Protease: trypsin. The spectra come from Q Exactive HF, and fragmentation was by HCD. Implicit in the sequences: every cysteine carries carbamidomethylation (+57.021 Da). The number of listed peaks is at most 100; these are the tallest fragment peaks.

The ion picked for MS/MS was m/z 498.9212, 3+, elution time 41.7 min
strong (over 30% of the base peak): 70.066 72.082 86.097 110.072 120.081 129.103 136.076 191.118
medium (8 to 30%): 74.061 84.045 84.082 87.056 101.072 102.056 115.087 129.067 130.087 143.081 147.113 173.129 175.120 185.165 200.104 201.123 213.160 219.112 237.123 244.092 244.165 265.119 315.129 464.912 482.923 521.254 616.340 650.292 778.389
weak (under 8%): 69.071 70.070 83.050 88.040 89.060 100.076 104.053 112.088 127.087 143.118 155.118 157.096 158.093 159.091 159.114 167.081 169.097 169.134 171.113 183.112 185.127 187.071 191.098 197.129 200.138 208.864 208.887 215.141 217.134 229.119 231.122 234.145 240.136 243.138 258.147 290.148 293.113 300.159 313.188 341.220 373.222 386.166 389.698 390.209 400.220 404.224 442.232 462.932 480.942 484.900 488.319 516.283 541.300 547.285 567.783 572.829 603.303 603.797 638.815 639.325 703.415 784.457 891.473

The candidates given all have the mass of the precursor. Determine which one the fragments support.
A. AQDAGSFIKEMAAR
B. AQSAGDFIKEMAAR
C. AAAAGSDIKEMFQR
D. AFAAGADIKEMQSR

Pick D, AFAAGADIKEMQSR.

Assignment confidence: almost certain
Assignments: 120.08 (immonium F), 86.10 (immonium L/I), 191.12 (a2), 84.08 (immonium K-17), 175.12 (y1), 778.39 (y6), 200.10 (int(AAG)), 219.11 (b2), 101.07 (immonium Q), 650.29 (y5), 84.05 (immonium E-18), 102.06 (immonium E), 244.09 (int(GAD)), 315.13 (int(AGAD)), 521.25 (y4), 389.70 (y6^2), 88.04 (immonium D), 891.47 (y7), 603.30 (y11^2), 104.05 (immonium M), 290.15 (b3), 158.09 (y1-17), 567.78 (y10^2), 112.09 (immonium R-17), 390.21 (y3), 638.82 (y12^2)